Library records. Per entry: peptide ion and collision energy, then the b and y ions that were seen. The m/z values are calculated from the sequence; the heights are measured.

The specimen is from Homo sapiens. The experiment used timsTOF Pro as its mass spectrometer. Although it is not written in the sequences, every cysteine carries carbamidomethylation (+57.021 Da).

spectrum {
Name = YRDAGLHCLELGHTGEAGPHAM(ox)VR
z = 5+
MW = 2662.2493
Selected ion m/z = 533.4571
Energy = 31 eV
m/z (Th)  intensity  Ion
274.187  44.5  y2
315.163  84.7  y5^2+
392.200  44.5  y7^2+
407.204  40.9  b7^2+
421.223  8.8  y3
427.719  55.5  y8^2+
435.199  40.9  b3
487.219  38.0  b8^2+
492.240  52.5  y9^2+
492.260  49.6  y4
520.751  52.5  y10^2+
543.761  67.1  b9^2+
563.257  87.6  b5
571.275  39.4  y11^2+
608.282  62.8  b10^2+
629.319  38.7  y5
639.804  81.0  y12^2+
664.824  35.8  b11^2+
668.315  44.5  y13^2+
676.341  97.8  b6
693.335  78.1  b12^2+
726.372  38.0  y6
783.393  34.3  y7
789.378  100.0  y15^2+
813.400  54.0  b7
854.430  43.8  y8
969.450  8.8  b18^2+
994.465  19.0  y18^2+
1141.542  18.2  y11
}

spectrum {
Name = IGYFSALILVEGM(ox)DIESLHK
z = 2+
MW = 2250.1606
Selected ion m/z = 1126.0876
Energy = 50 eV
m/z (Th)  intensity  Ion
284.172  66.3  y2
334.176  69.9  b3
397.256  57.8  y3
484.288  12.0  y4
568.277  60.3  b5
613.330  36.1  y5
639.314  55.4  b6
726.414  62.6  y6
752.398  100.0  b7
841.441  71.1  y7
865.482  50.6  b8
978.566  47.0  b9
988.477  79.5  y8
1045.498  12.0  y9
1077.634  43.4  b10
1273.609  14.5  y11
1386.693  51.8  y12
}

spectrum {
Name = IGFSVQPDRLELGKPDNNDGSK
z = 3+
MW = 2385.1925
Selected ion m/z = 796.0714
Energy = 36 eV
m/z (Th)  intensity  Ion
291.166  100.0  y3
405.213  61.4  b4
504.282  20.8  b5
520.236  72.3  y5
632.340  21.8  b6
770.928  49.5  b14^2+
846.359  57.4  y8
877.937  64.4  y16^2+
941.966  43.6  y17^2+
991.500  9.9  y18^2+
1035.016  28.7  y19^2+
1137.062  75.2  y21^2+
}

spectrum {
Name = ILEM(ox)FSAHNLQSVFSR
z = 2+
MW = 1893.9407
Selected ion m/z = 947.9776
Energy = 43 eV
m/z (Th)  intensity  Ion
356.218  77.3  b3
409.219  87.9  y3
503.253  100.0  b4
508.288  78.8  y4
595.320  48.5  y5
650.322  80.3  b5
723.378  80.3  y6
737.354  72.7  b6
836.462  47.0  y7
945.450  18.2  b8
950.505  74.2  y8
1087.564  89.4  y9
1158.601  18.2  y10
1172.577  42.4  b10
1245.633  15.1  y11
1300.635  33.3  b11
1486.736  53.0  b13
}

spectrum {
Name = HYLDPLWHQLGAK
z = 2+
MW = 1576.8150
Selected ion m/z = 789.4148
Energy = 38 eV
m/z (Th)  intensity  Ion
275.171  78.6  y3
301.130  100.0  b2
388.255  50.0  y4
414.214  66.3  b3
516.314  22.4  y5
529.241  70.4  b4
653.373  41.8  y6
839.452  35.7  y7
925.457  58.2  b7
1049.589  31.6  y9
1164.616  24.5  y10
1277.700  31.6  y11
}

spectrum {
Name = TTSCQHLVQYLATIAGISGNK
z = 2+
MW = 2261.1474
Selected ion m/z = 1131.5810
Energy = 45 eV
m/z (Th)  intensity  Ion
318.177  12.0  y3
405.209  52.0  y4
518.293  57.0  y5
575.315  94.0  y6
578.224  32.0  b5
646.352  58.0  y7
715.283  100.0  b6
759.436  30.0  y8
828.367  45.0  b7
860.484  37.0  y9
927.435  48.0  b8
931.521  34.0  y10
1044.605  30.0  y11
1055.494  11.0  b9
1207.668  52.0  y12
1218.557  38.0  b10
1331.641  28.0  b11
1335.727  11.0  y13
}